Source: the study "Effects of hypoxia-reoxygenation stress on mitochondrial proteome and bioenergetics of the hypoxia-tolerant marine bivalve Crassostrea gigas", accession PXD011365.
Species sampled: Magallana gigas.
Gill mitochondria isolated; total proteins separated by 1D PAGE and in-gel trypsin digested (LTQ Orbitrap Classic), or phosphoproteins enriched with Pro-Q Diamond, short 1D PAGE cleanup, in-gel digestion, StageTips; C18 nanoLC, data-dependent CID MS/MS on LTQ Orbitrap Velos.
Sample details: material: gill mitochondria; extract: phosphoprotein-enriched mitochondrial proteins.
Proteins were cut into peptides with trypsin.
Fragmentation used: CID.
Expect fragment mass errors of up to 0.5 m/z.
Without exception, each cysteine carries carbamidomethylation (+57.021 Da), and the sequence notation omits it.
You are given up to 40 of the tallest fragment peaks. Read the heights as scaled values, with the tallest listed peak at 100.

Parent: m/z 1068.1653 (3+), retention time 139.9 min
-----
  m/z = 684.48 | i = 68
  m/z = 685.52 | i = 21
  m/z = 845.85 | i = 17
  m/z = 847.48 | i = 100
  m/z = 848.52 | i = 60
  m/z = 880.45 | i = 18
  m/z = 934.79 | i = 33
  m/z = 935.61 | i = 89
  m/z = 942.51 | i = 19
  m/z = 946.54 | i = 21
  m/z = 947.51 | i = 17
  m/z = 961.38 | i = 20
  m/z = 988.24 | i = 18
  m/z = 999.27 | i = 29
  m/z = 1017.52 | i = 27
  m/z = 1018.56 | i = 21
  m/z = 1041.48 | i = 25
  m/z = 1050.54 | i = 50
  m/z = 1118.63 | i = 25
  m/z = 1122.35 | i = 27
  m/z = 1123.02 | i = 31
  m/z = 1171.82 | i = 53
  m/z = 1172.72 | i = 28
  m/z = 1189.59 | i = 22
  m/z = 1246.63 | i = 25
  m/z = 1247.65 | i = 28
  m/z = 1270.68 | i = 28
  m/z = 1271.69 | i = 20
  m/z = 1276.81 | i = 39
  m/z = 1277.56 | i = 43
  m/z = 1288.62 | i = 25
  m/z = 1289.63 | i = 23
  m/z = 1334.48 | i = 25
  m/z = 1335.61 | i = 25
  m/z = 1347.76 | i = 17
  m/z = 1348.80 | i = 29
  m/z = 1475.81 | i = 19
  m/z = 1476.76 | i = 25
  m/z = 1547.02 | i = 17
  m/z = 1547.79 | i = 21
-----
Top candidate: ESPSSYPIVVM[+15.9949]GAPGFSNNDGTVGAMGIFER [about even, 60%]; alternatively another sequence or form [about even, 40%]
What each peak is: 880.45 (y8), 934.79 (y18²⁺), 999.27 (y20²⁺), 1122.35 (y22²⁺), 1171.82 (y23²⁺), 1276.81 (y25²⁺), 1334.48 (b13), 942.51 (b9-H2O), 1041.48 (b10-H2O), 1335.61 (b13 M+1)